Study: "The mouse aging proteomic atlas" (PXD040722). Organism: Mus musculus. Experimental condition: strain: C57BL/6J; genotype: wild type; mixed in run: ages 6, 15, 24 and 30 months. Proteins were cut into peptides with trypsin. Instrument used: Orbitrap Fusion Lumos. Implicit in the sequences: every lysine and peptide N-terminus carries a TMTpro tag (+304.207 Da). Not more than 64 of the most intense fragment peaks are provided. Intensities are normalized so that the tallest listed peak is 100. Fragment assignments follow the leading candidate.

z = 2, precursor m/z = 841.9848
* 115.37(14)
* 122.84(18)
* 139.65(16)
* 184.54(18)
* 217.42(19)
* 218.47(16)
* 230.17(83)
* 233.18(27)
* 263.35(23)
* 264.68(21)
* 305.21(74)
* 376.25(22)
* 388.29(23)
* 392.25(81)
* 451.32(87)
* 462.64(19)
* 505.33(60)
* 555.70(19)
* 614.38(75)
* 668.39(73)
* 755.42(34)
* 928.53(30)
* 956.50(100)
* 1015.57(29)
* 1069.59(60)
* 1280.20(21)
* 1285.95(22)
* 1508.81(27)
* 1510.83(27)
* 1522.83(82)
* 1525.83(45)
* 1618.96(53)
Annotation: 305.21 -> intact tag; 392.25 -> b1; 451.32 -> y1; 505.33 -> b2; 614.38 -> y2; 668.39 -> b3; 755.42 -> b4; 928.53 -> y5; 956.50 -> b6; 1015.57 -> y6; 1069.59 -> b7
ID: SLYSSNIYK
Confidence: 99%
PTMs: only the fixed ones | Calculated monoisotopic mass: 1681.9536 Da | Error: +0.8 ppm | Bond coverage: 7 of 8 | Protein: Nebulin (Neb, A0A571BF58) | Neutral mass: 1681.955 Da | Order taken from the database: S5-N6